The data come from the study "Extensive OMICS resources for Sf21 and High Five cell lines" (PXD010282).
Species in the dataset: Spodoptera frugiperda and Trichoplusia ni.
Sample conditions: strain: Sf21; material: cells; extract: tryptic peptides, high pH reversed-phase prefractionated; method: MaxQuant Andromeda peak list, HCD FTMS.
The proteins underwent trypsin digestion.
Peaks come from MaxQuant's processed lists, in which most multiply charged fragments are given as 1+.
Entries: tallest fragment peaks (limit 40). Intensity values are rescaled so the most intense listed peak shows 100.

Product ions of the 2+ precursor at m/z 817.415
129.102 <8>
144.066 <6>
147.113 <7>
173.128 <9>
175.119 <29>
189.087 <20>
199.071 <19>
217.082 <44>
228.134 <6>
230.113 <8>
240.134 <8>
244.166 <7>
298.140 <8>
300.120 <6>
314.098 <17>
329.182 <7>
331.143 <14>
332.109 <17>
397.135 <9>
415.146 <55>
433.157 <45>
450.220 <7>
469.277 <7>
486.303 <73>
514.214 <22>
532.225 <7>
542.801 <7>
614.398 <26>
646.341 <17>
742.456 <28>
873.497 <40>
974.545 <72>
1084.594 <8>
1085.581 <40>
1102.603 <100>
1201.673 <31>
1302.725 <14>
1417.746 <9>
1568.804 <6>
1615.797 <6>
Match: DTDTVQTMQKPTIR (99%)
Elemental formula: C67H116N20O25S; Share of listed intensity explained: 86%; Bond coverage: 10 of 13; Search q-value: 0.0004; Residues the ladder does not order: D1-T2, P11-I13
Matched peaks: {"175.12": "y(1)", "486.30": "y(4)", "614.40": "y(5)", "742.46": "y(6)", "873.50": "y(7)", "974.55": "y(8)", "1102.60": "y(9)", "1201.67": "y(10)", "1302.73": "y(11)", "1417.75": "y(12)", "217.08": "b(2)", "332.11": "b(3)", "433.16": "b(4)", "532.23": "b(5)", "469.28": "y(4)-NH3", "1084.59": "y(9)-H2O", "1085.58": "y(9)-NH3", "542.80": "y(9)-H2O++", "199.07": "b(2)-H2O", "314.10": "b(3)-H2O", "415.15": "b(4)-H2O", "514.21": "b(5)-H2O", "189.09": "a(2)", "228.13": "internal-VQ", "230.11": "internal-QT", "329.18": "internal-TVQ"}